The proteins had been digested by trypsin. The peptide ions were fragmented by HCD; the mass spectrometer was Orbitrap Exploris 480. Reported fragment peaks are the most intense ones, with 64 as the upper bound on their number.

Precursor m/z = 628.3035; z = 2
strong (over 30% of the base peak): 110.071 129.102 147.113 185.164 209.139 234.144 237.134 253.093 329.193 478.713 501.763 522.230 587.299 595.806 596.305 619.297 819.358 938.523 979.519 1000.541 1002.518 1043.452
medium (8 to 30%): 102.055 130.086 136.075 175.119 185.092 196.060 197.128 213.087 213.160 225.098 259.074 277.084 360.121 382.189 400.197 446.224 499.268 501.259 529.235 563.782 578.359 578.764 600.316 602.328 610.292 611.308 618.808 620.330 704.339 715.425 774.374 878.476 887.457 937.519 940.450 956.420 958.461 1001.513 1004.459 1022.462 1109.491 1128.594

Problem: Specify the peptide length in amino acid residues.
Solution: A total of 11 residues.

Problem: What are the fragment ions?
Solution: 147.113 is y1, 704.339 is y6, 819.358 is y7, 956.420 is y8, 478.713 is y8 2+, 1043.452 is y9, 522.230 is y9 2+, 213.160 is b2, 1109.491 is b10, 129.102 is y1-H2O, 130.086 is y1-NH3, 185.164 is a2, 619.297 is precursor-H2O 2+, 102.055 is E immonium, 110.071 is H immonium

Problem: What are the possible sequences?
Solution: VISHDWNEGAK (0.95)
Probably co-isolated: EM(ox)TYLRPDSK/2 at m/z 628.30, with 234.144 is y2, 277.084 is b2, 446.224 is y4, 602.328 is y5, 878.476 is y7, 979.519 is y8, 1022.462 is b8